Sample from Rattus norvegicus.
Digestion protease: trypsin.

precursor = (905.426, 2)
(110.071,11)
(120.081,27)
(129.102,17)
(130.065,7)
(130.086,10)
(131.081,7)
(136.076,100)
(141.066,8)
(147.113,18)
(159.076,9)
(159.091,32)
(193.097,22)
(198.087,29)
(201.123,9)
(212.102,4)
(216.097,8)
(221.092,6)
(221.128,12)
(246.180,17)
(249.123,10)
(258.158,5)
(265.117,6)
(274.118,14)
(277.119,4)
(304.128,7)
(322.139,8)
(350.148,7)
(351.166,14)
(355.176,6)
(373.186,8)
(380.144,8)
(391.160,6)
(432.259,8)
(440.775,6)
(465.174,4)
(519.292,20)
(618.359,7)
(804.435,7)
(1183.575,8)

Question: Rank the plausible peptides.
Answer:
1. ASGYTFTDYWVSWVK (99%)

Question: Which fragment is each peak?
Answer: 147.113 [y_1]; 246.180 [y_2]; 432.259 [y_3]; 519.292 [y_4]; 618.359 [y_5]; 804.435 [y_6]; 1183.575 [y_9]; 159.076 [b_2]; 216.097 [b_3]; 129.102 [y_1-18]; 130.086 [y_1-17]; 141.066 [b_2-18]; 198.087 [b_3-18]; 131.081 [a_2]; 193.097 [internal GY-28]; 221.092 [internal GY]; 221.128 [internal TF-28]; 249.123 [internal TF]; 265.117 [internal YT]; 274.118 [internal SW]; 304.128 [internal GYT-18]; 322.139 [internal GYT]; 350.148 [internal YW]; 355.176 [internal WVS-18]; 373.186 [internal WVS]; 380.144 [internal TDY]; 465.174 [internal DYW]; 120.081 [imm(F)]; 136.076 [imm(Y)]; 159.091 [imm(W)]

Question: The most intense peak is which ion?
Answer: Identity of m/z 136.076: imm(Y) - the immonium ion of tyrosine.